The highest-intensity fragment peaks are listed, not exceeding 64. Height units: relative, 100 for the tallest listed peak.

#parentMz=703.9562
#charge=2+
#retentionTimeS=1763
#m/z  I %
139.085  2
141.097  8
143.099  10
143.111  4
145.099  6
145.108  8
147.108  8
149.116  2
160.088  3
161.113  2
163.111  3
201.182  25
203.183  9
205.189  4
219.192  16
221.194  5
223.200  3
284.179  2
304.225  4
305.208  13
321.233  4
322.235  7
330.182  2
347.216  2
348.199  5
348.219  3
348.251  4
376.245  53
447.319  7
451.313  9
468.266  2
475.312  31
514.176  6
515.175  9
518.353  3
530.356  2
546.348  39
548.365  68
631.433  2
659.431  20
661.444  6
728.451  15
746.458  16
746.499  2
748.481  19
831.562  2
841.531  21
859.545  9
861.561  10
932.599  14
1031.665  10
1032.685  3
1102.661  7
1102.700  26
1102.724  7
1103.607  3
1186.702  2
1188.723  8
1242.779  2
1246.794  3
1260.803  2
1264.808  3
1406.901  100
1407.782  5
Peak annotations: y1 +K[+304.2054] at 451.313, y2 +P at 548.365, y3 +L at 661.444, y4 +S at 748.481, y5 +I at 861.561, y6 +A at 932.599, y7 +V at 1031.665, b1 +[+304.2054]-A at 376.245, b2 +V at 475.312, b3 +A at 546.348, b4 +I at 659.431, b5 +S at 746.458, b6 +L at 859.545, y2-H2O at 530.356, b5-H2O at 728.451, b6-H2O at 841.531, a1 at 348.251, a2 at 447.319, a3 at 518.353, a4 at 631.433, parent at 1406.901, whole tag at 305.208
Leading candidate: [+304.2054]-AVAISLPK[+304.2054], almost certain
Mods: an iTRAQ 8-plex tag on the N-terminus and an iTRAQ 8-plex tag on K8; Formula: C51[13C]14H115N15[15N]2O16; Error: -9.9 ppm; Matched intensity: 66%; Organism: Mus musculus; Observed mass: 1405.898 Da; Order not shown by the fragments: none

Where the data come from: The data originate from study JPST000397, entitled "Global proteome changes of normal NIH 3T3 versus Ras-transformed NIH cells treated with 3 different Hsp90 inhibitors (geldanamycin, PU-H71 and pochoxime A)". Species of origin: Mus musculus. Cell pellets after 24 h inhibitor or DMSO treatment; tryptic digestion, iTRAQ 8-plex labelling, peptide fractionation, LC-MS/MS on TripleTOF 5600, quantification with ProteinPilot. Protein digestion was performed with trypsin. Measured on TripleTOF 5600.